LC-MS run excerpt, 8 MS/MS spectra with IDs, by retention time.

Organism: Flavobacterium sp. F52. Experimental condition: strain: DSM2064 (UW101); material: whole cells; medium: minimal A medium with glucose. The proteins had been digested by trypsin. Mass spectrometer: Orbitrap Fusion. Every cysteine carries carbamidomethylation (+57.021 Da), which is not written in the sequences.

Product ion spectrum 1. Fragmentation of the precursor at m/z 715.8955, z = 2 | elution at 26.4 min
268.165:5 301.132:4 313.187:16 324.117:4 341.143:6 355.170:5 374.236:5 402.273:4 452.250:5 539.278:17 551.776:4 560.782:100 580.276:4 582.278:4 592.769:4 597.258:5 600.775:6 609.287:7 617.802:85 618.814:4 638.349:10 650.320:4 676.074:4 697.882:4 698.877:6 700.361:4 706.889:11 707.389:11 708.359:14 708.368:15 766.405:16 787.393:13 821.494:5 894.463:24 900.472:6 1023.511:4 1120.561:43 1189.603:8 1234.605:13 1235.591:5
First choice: KLSTTLSYYNIK
Match probability: 90%
Molecular formula: C66H107N15O20
Precursor neutral mass: 1429.776 Da
Peak annotations: 374.236 y3 | 700.361 y5 | 706.889 precursor-H2O²⁺ | 707.389 precursor-NH3²⁺ | 787.393 y6 | 900.472 y7 | 1189.603 y10
Probably co-isolated: VVNPEQQVSASFK (2+, m/z 716.87): 313.187 b3 | 452.250 y4 | 539.278 b5 | 638.349 y6 | 766.405 y7 | 894.463 b8 | 1120.561 y10

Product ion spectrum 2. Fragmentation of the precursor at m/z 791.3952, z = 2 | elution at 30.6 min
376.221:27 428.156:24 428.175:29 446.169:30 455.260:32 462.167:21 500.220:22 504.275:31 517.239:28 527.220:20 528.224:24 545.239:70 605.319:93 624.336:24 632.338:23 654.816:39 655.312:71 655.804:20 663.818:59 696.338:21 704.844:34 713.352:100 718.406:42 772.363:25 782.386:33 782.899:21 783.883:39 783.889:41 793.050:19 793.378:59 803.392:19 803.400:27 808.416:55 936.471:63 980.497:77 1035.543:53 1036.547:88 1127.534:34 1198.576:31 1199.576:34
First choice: GVVQAM[Oxidation]DFLTQQTK
Match probability: 99%
Molecular formula: C68H112N18O23S
Precursor neutral mass: 1580.776 Da
Peak annotations: 376.221 y3 | 455.260 b5 | 504.275 y4 | 605.319 y5 | 654.816 y11-H2O²⁺ | 655.312 y11-NH3²⁺ | 663.818 y11²⁺ | 704.844 y12-NH3²⁺ | 713.352 y12²⁺ | 718.406 y6 | 782.386 precursor-H2O²⁺ | 980.497 y8 | 1127.534 y9 | 1198.576 y10 | 1199.576 y10 13C
Probably co-isolated: EGMQVVQGTDAGFIK (2+, m/z 790.39): 446.169 b4 | 545.239 b5 | 772.363 b7 | 808.416 y8 | 936.471 y9 | 1035.543 y10

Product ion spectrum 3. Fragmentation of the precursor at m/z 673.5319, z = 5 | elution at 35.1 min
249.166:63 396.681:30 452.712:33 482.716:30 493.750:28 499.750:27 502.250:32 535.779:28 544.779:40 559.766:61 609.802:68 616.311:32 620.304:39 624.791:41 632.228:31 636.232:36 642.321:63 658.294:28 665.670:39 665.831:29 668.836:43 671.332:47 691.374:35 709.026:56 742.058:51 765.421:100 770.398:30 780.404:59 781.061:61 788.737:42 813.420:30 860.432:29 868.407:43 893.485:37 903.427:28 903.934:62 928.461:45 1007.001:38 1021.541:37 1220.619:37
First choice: YLESFGDNVDVLGVHHSTGDVTQQSFDIKR
Match probability: 90%
Molecular formula: C147H223N41O50
Precursor neutral mass: 3362.623 Da
Peak annotations: 668.836 y11²⁺ | 671.332 y18³⁺ | 709.026 y19³⁺ | 742.058 y20³⁺ | 765.421 y6 | 780.404 y21³⁺ | 813.420 y22³⁺ | 893.485 y7 | 928.461 y16²⁺ | 1021.541 y8

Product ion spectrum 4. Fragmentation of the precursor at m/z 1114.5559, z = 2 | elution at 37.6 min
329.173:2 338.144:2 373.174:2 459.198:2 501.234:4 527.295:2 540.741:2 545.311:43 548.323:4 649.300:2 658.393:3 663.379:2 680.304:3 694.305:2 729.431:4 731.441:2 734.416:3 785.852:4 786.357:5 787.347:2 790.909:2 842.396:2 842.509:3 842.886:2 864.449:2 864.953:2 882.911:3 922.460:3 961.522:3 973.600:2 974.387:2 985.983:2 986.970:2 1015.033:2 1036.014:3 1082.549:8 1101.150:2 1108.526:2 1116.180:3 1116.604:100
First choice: SAVQDFKNEM[Oxidation]GYIAIPVMAK
Match probability: 90%
Molecular formula: C99H158N24O30S2
Precursor neutral mass: 2227.097 Da
Peak annotations: 501.234 b5 | 545.311 y5 | 658.393 y6 | 729.431 y7 | 785.852 b14²⁺ | 786.357 b14²⁺ 13C | 790.909 y14²⁺ | 842.396 b15²⁺ | 842.509 y8 | 864.449 y15²⁺ | 864.953 y15²⁺ 13C | 985.983 y17²⁺ | 1082.549 precursor-CH4SO²⁺

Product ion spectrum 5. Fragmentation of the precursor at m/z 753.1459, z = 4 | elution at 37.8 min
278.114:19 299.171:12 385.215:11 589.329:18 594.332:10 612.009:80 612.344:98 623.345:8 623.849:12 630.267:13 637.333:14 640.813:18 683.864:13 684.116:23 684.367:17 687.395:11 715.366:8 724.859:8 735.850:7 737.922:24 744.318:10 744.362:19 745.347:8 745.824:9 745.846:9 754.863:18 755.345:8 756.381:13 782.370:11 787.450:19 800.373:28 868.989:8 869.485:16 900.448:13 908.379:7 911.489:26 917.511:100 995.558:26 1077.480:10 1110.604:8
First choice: YNPSSAATDLGVPYVTKPEGALLAQYKR
Match probability: 90%
Molecular formula: C136H213N35O42
Precursor neutral mass: 3008.554 Da
Peak annotations: 278.114 b2 | 589.329 PYVTK internal | 594.332 y4 | 612.009 y16³⁺ | 612.344 y16³⁺ 13C | 623.345 y11²⁺ | 623.849 y11²⁺ 13C | 683.864 y26⁴⁺ | 684.116 y26⁴⁺ 13C | 684.367 y26⁴⁺ 13C2 | 687.395 y12²⁺ | 737.922 y13²⁺ | 787.450 y14²⁺ | 868.989 y15²⁺ | 869.485 y15²⁺ 13C | 911.489 y26³⁺ | 917.511 y16²⁺ | 995.558 y18²⁺ | 1077.480 b11

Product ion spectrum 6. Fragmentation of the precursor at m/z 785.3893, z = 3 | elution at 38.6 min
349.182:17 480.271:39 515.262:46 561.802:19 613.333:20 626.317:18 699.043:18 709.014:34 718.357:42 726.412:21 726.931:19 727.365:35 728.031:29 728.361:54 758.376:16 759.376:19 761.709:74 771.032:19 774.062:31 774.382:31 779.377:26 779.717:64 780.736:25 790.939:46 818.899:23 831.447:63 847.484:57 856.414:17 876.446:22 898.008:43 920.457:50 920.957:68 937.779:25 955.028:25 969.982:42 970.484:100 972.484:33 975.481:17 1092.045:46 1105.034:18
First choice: ATGWVEKEAMEYKIDEVLDK
Match probability: 90%
Molecular formula: C105H164N24O35S
Precursor neutral mass: 2353.146 Da
Peak annotations: 480.271 y8²⁺ | 515.262 b5 | 561.802 y9²⁺ | 626.317 y10²⁺ | 709.014 y17³⁺ | 718.357 y6 | 727.365 y12²⁺ | 761.709 y19³⁺ | 779.377 precursor-H2O³⁺ | 779.717 precursor-NH3³⁺ | 818.899 b14²⁺ | 831.447 y7 | 920.457 y15²⁺ | 920.957 y15²⁺ 13C | 969.982 y16²⁺ | 972.484 b9

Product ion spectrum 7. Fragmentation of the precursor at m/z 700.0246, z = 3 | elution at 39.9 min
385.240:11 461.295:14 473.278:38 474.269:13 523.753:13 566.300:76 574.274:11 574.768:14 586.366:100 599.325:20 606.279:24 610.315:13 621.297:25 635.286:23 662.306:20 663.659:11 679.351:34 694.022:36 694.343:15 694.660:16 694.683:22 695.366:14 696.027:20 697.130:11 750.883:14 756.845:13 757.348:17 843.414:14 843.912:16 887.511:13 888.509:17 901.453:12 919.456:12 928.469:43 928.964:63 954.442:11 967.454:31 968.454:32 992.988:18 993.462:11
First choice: LEGIWHSGSPM[Oxidation]GMIINAIR
Match probability: 90%
Molecular formula: C92H148N26O26S2
Precursor neutral mass: 2097.052 Da
Peak annotations: 473.278 y4 | 523.753 b10-H2O²⁺ | 566.300 y10²⁺ | 586.366 y5 | 599.325 b5 | 606.279 b11²⁺ | 694.022 precursor-H2O³⁺ | 694.343 precursor-NH3³⁺ | 694.683 precursor-NH3³⁺ 13C | 756.845 b14²⁺ | 757.348 b14²⁺ 13C | 843.414 y15²⁺ | 843.912 y15²⁺ 13C | 887.511 y8 | 919.456 y17-H2O²⁺ | 928.469 y17²⁺ | 928.964 y17²⁺ 13C | 967.454 b9 | 968.454 b9 13C | 992.988 y18²⁺

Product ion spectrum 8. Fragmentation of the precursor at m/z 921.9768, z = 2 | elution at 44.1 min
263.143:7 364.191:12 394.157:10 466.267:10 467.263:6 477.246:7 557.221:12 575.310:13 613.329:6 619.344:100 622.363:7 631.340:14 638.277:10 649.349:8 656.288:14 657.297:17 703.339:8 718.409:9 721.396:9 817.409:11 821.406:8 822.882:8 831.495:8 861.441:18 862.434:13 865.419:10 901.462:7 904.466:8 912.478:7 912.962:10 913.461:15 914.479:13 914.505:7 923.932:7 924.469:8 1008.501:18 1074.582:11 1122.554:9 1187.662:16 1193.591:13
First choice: YETYVINELVPFIDK
Match probability: 99%
Molecular formula: C88H131N17O26
Precursor neutral mass: 1841.939 Da
Peak annotations: 394.157 b3 | 557.221 b4 | 619.344 y5 | 638.277 b5-H2O | 656.288 b5 | 718.409 y6 | 831.495 y7 | 912.962 precursor-H2O²⁺ | 913.461 precursor-NH3²⁺ | 1074.582 y9 | 1187.662 y10
Probably co-isolated: LSLSTFANFSAQETLGR (2+, m/z 921.47): 575.310 y5 | 649.349 b6 | 861.441 y8 | 1008.501 y9 | 1122.554 y10 | 1193.591 y11